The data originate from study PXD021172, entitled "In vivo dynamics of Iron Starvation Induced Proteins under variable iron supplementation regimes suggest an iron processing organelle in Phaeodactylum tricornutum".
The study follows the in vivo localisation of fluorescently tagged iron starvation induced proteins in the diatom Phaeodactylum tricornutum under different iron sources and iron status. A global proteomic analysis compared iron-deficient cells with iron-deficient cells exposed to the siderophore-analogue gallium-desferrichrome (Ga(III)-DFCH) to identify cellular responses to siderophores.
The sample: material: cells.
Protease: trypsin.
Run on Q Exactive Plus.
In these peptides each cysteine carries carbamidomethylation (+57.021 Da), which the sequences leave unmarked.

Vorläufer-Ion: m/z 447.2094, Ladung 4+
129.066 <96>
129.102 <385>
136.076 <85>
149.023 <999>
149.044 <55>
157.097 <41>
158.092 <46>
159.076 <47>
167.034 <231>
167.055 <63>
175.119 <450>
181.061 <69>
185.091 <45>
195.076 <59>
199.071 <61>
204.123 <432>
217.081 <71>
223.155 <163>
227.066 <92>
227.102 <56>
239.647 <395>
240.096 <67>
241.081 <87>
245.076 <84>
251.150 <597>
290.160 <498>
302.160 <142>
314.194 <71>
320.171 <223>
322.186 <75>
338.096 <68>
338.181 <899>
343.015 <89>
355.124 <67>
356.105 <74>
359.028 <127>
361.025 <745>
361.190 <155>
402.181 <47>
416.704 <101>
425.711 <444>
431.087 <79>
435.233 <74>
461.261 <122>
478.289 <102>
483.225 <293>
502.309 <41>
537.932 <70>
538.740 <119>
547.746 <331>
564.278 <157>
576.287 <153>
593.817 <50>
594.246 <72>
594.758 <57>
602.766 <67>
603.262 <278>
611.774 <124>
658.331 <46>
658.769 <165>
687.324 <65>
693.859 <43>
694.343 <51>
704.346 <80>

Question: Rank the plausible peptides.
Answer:
* HLSPEQEDEQDFRR (prob. 0.99)

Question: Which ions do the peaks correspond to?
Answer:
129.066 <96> unknown
129.102 <385> unknown
136.076 <85> unknown
149.023 <999> unknown
149.044 <55> unknown
157.097 <41> int(SP-CO)
158.092 <46> y1-NH3
159.076 <47> unknown
167.034 <231> unknown
167.055 <63> unknown
175.119 <450> y1
181.061 <69> unknown
185.091 <45> int(SP)
195.076 <59> unknown
199.071 <61> unknown
204.123 <432> unknown
217.081 <71> int(ED-CO)
223.155 <163> a2
227.066 <92> int(ED-H2O)
227.102 <56> int(PE)
239.647 <395> y3^2
240.096 <67> unknown
241.081 <87> unknown
245.076 <84> int(ED)
251.150 <597> b2
290.160 <498> unknown
302.160 <142> unknown
314.194 <71> y2-NH3
320.171 <223> b3-H2O
322.186 <75> unknown
338.096 <68> unknown
338.181 <899> b3
343.015 <89> unknown
355.124 <67> unknown
356.105 <74> unknown
359.028 <127> unknown
361.025 <745> unknown
361.190 <155> y5^2
402.181 <47> unknown
416.704 <101> y6-H2O^2
425.711 <444> y6^2
431.087 <79> unknown
435.233 <74> b4
461.261 <122> y3-NH3
478.289 <102> y3
483.225 <293> y7^2
502.309 <41> unknown
537.932 <70> unknown
538.740 <119> y8-H2O^2
547.746 <331> y8^2
564.278 <157> b5
576.287 <153> y4-NH3
593.817 <50> unknown
594.246 <72> unknown
594.758 <57> unknown
602.766 <67> y9-H2O^2
603.262 <278> y9-NH3^2
611.774 <124> y9^2
658.331 <46> unknown
658.769 <165> unknown
687.324 <65> unknown
693.859 <43> unknown
694.343 <51> unknown
704.346 <80> y5-NH3

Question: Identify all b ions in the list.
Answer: b2, b3, b4 and b5.